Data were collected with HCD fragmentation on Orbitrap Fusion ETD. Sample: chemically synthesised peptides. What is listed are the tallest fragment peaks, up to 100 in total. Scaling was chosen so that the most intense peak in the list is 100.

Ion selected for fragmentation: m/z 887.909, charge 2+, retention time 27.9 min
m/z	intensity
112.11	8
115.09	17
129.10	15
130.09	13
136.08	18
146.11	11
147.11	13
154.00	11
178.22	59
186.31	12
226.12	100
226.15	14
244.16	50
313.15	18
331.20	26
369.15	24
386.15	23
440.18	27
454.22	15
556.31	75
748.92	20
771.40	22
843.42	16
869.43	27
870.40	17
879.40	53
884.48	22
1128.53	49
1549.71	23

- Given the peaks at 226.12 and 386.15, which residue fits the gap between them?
  The residue matching the gap of 160.03 is cysteine (C) with carbamidomethylation, residue mass 160.03.

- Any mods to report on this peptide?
  The answer is yes: carbamidomethylation on C3.

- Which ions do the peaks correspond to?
  - 129.10: y1-H2O+
- 130.09: y1-NH3+
- 147.11: y1+
- 226.12: b2+
- 226.15: y2-H2O+
- 244.16: y2+
- 313.15: NTP internal
- 331.20: y3+
- 386.15: b3+
- 556.31: y5+
- 771.40: y7+
- 879.40: prec-NH3++
- 884.48: y8+
- 1549.71: y13+

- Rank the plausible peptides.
  PQC(+57.02)NFDELNTPQSPK (prob. 99%)

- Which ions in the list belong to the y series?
  y1, y2, y3, y5, y7, y8 and y13.

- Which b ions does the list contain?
  b2 and b3.

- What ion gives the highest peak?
  At m/z 226.12 the ion is b2+, which denotes the first 2 residues (PQ), charge 1+.

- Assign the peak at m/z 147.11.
  The identity of the m/z 147.11 peak is y1+: the last residue (K), charge 1+.